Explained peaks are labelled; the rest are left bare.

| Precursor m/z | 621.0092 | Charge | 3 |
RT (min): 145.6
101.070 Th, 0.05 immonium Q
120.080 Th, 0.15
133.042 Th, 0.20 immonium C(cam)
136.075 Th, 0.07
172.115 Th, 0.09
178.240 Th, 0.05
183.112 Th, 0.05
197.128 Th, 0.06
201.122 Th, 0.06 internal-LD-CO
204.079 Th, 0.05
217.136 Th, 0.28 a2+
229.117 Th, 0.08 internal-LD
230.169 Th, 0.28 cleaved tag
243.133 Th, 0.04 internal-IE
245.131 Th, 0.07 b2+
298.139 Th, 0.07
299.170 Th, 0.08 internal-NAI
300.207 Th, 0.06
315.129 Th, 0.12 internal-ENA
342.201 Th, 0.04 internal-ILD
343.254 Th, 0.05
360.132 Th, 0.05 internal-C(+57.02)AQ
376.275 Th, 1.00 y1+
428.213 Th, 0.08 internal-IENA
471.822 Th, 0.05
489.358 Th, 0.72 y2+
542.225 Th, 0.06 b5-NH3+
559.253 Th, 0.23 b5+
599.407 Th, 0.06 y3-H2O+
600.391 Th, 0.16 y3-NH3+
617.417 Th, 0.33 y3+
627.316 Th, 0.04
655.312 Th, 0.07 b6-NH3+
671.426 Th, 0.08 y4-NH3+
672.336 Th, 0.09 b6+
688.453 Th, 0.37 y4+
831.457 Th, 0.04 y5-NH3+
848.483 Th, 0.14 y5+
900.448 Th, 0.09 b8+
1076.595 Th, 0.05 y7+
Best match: MIENAILDLC(+57.02)AQLK(+229.16), 0.99
PTMs: carbamidomethylation on C10 and a TMT 6/10/11-plex tag on K14
Calculated mass: 1860.0052 Da
Intensity explained: 86%
Backbone bonds with an ion: 10 of 13
Measured neutral mass: 1860.006 Da
Order not shown by the fragments: M1-I2, E3-A5

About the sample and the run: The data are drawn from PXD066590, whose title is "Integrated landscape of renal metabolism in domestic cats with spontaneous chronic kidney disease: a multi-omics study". The sample was taken from Felis catus. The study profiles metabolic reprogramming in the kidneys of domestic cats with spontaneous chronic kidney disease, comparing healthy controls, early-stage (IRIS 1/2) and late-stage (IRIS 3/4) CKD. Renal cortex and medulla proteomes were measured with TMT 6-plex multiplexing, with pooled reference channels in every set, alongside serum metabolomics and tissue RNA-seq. The peptides result from digestion with trypsin. Measured on Orbitrap Fusion Lumos.